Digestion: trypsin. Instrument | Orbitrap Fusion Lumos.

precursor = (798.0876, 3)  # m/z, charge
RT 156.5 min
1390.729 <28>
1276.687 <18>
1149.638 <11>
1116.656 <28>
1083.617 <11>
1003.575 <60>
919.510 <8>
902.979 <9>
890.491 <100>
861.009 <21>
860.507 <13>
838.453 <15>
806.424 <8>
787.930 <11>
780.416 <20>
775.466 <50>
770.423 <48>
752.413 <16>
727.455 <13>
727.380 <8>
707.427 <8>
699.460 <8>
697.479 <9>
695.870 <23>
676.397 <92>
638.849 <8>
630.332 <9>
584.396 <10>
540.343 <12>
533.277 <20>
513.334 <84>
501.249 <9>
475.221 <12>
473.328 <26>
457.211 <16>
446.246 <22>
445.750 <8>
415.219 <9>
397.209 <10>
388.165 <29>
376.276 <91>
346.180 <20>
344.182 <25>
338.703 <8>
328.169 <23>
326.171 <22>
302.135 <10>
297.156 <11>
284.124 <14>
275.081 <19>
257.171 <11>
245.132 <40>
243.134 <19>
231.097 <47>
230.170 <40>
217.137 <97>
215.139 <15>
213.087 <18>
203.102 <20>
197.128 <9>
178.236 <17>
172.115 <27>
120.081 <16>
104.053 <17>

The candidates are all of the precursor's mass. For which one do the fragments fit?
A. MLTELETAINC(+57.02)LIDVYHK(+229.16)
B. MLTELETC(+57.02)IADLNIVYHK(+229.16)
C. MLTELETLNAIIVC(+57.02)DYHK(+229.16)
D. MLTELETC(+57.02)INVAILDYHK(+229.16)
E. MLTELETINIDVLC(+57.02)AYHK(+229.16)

A

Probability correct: 99%
Matched peaks: 104.053 M immonium; 197.128 int LT-H2O; 203.102 int TE-CO; 213.087 int TE-H2O; 215.139 int LT; 217.137 a2; 230.170 whole tag; 231.097 int TE; 243.134 int EL; 245.132 b2; 257.171 y2^2; 275.081 int NC(+57.02); 284.124 int ETA-H2O; 302.135 int ETA; 326.171 int LTE-H2O; 328.169 b3-H2O; 338.703 y3^2; 344.182 int LTE; 346.180 b3; 376.276 y1; 388.165 int INC(+57.02); 415.219 int LETA; 445.750 y5^2; 457.211 b4-H2O; 475.221 b4; 501.249 int INC(+57.02)L; 513.334 y2; 630.332 y8-NH3^2; 638.849 y8^2; 676.397 y3; 695.870 y9^2; 752.413 y10^2; 775.466 y4; 787.930 y11^2; 838.453 y12^2; 890.491 y5; 902.979 y13^2; 1003.575 y6; 1116.656 y7; 1276.687 y8; 1390.729 y9